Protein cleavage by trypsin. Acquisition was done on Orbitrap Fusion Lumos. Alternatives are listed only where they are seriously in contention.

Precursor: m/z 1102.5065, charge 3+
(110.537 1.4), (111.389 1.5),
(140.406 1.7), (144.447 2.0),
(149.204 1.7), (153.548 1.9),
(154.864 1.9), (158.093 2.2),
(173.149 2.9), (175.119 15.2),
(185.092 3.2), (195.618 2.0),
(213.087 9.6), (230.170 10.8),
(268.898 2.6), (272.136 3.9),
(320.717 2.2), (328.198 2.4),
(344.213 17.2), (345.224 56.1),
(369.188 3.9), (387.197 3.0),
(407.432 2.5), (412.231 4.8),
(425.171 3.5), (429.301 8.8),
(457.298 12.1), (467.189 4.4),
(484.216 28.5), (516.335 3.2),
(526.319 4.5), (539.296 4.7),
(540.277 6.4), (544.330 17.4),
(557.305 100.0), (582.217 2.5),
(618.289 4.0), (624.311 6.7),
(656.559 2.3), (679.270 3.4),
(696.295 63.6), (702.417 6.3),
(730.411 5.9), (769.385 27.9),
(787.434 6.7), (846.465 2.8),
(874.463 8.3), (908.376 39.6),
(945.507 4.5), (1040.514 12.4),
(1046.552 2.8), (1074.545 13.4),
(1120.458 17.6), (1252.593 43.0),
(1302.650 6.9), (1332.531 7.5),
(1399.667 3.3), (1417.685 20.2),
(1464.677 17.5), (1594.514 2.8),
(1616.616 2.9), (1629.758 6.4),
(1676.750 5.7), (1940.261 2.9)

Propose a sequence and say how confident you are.
[+229.1629]-NLSWGSAELDDPDPDPDPDRDPDPDGLR
Posterior probability: 0.99
Competing matches: none

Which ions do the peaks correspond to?
158.093 y(1)-NH3
175.119 y(1)
185.092 DP-CO internal
213.087 DP internal
230.170 cleaved tag
272.136 DR internal
328.198 y(3)-NH3
344.213 b(1)
345.224 y(3)
369.188 PDR internal
425.171 DPDP internal
429.301 a(2)
457.298 b(2)
484.216 DPDR internal
516.335 a(3)
526.319 b(3)-H2O
539.296 y(5)-H2O
540.277 y(5)-NH3
544.330 b(3)
557.305 y(5)
618.289 y(11)-NH3++
696.295 PDPDRD internal
702.417 a(4)
730.411 b(4)
769.385 y(7)
787.434 b(5)
846.465 a(6)
874.463 b(6)
945.507 b(7)
1040.514 y(9)
1046.552 a(8)
1074.545 b(8)
1252.593 y(11)
1302.650 b(10)
1399.667 b(11)-H2O
1417.685 b(11)
1464.677 y(13)
1629.758 b(13)
1676.750 y(15)

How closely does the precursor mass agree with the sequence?
Calculated m/z 1102.5059 implies an error of +0.5 ppm.

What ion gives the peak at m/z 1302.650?
m/z 1302.650: b(10), the first 10 residues (NLSWGSAELD), charge 1+.